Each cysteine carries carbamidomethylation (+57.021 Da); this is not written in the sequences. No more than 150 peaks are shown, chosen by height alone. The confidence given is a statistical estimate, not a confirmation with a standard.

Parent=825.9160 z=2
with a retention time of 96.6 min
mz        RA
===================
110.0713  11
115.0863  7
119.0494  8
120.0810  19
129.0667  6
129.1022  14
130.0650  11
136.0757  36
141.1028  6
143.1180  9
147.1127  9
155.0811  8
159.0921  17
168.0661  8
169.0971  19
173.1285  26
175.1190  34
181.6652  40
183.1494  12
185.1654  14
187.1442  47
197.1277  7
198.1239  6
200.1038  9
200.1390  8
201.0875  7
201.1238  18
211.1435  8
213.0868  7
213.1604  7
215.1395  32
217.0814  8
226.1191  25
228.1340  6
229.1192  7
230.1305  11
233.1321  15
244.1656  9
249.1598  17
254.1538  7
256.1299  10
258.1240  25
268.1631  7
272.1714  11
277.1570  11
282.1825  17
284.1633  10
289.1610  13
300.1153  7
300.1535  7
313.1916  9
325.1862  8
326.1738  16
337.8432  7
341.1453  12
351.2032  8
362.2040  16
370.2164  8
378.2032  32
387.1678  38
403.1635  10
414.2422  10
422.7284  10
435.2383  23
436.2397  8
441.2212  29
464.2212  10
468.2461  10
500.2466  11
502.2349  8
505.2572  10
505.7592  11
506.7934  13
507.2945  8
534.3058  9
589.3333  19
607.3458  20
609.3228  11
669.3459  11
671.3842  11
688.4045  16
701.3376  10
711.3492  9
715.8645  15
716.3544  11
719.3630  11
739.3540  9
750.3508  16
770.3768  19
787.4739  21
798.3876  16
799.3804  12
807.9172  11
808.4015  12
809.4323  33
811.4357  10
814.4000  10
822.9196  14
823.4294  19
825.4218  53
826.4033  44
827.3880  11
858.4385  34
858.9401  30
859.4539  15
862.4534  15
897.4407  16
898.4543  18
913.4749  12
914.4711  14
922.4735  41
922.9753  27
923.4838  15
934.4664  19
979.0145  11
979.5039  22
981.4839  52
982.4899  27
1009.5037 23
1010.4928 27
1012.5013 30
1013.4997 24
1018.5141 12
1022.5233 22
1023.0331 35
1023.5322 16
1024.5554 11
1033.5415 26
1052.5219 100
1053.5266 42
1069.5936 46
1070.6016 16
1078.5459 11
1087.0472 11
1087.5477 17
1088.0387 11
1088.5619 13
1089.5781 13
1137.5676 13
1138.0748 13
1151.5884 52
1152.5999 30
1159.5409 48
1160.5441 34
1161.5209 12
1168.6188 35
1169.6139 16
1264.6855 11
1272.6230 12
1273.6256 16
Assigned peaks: 175.1190 -> y1 +R | 435.2383 -> y3 +PY | 534.3058 -> y4 +V | 809.4323 -> y7 +GAF | 981.4839 -> y9 +GD | 1052.5219 -> y10 +A | 1151.5884 -> y11 +V | 1264.6855 -> y12 +L | 258.1240 -> b2 +WA | 387.1678 -> b3 +E | 500.2466 -> b4 +L | 230.1305 -> a2 | 228.1340 -> VAG internal | 120.0810 -> immonium F | 136.0757 -> immonium Y | 159.0921 -> immonium W | 436.2397 -> y3 iso1 | 982.4899 -> y9 iso1 | 1053.5266 -> y10 iso1 | 1152.5999 -> y11 iso1
Candidates, best first:
1. WAELVAGDGAFVPYR: 98%
PTMs: none
Precursor mass error: -1.7 ppm
Explained intensity: 22%
Bonds covered: 9 of 14
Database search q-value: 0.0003
Source protein: Medium/long-chain-fatty-acid--CoA ligase FadD17 (fadD1, P72007)
Taxon: Mycobacterium tuberculosis
Order taken from the database: W1-A2, G7-D8, G9-F11, P13-Y14

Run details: The sample is from Mycobacterium tuberculosis H37Rv. Digestion protease: trypsin. MS/MS acquired on Orbitrap Eclipse.